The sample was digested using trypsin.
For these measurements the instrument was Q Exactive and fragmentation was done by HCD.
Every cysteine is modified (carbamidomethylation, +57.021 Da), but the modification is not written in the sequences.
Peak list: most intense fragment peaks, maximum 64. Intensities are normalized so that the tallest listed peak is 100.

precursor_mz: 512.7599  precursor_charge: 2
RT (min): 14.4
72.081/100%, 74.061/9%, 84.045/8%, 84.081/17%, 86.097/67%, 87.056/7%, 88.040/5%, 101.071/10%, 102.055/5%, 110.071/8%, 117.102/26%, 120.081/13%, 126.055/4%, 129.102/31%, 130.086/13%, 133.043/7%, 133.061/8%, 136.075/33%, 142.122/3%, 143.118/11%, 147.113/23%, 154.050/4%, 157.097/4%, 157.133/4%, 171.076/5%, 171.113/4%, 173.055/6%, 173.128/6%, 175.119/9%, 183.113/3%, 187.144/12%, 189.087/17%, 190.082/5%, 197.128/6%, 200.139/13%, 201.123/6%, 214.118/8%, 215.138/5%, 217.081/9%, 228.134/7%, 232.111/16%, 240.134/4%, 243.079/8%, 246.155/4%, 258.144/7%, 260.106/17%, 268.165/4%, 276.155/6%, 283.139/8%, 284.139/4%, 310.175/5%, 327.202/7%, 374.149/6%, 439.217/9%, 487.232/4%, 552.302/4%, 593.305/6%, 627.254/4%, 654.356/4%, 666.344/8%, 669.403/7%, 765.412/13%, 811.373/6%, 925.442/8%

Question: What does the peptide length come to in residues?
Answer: Residue count: 8.

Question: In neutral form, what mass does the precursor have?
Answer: 1023.505 Da, obtained as 2 × (m/z − 1.00728).

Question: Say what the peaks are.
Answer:
147.11	y1 +K
276.16	y2 +E
439.22	y3 +Y
552.30	y4 +L
666.34	y5 +N
765.41	y6 +V
925.44	y7 +C
260.11	b2 +VC
129.10	y1-H2O
130.09	y1-NH3
258.14	y2-H2O
232.11	a2
200.14	NL-CO internal
214.12	VN internal
228.13	NL internal
327.20	VNL internal
374.15	CVN internal
487.23	CVNL internal
72.08	imm V
84.05	imm E-H2O
84.08	imm K-NH3
86.10	imm L/I
87.06	imm N
102.06	imm E
133.04	imm C(cam)
136.08	imm Y

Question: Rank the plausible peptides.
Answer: VCVNLYEK, 99%

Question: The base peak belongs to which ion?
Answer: m/z 72.081 is labelled imm V, which refers to the immonium ion of valine.

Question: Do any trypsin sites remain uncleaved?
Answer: No site was missed.